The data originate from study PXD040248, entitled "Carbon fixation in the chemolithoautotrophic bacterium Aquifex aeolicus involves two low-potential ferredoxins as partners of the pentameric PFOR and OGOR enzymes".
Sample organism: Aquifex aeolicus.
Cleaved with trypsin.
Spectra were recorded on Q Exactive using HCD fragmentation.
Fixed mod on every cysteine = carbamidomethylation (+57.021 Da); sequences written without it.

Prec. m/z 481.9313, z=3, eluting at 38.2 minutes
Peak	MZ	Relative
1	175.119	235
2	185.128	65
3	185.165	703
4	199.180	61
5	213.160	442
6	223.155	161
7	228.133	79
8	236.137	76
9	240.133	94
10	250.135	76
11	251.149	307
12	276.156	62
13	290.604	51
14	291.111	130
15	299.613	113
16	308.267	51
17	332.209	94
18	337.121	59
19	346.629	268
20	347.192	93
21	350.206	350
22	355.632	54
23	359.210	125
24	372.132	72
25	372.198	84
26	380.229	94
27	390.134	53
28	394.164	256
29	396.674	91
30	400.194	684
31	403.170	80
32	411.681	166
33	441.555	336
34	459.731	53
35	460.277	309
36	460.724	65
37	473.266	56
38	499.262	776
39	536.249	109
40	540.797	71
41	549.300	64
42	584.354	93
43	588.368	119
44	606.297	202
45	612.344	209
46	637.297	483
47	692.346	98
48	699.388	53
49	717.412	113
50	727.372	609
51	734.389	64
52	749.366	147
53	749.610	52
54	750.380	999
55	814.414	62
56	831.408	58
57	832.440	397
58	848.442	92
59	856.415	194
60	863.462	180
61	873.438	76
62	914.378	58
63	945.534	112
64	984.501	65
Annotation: 276.156 (y2 +EK); 347.192 (y3 +A); 460.277 (y4 +L); 588.368 (y5 +K); 717.412 (y6 +E); 359.210 (y6^2); 832.440 (y7 +D); 473.266 (y8^2 +I); 400.194 (b3 +RNE); 499.262 (b4 +V); 250.135 (b4^2); 612.344 (b5 +I); 727.372 (b6 +D); 856.415 (b7 +E); 984.501 (b8 +K); 549.300 (b9^2 +L); 350.206 (y6-18^2); 372.198 (a3); 584.354 (a5)
Likeliest peptide: RNEVIDEKLAEK
How sure: very high, 99%
Could also be: none
Mass error: -0.6 ppm; Intensity explained: 38%; Cleavages seen: 8 of 11; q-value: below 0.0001; Taxon: Aquifex aeolicus; Precursor neutral mass: 1442.772 Da; Stretches of unproven order: R1-E3, E11-K12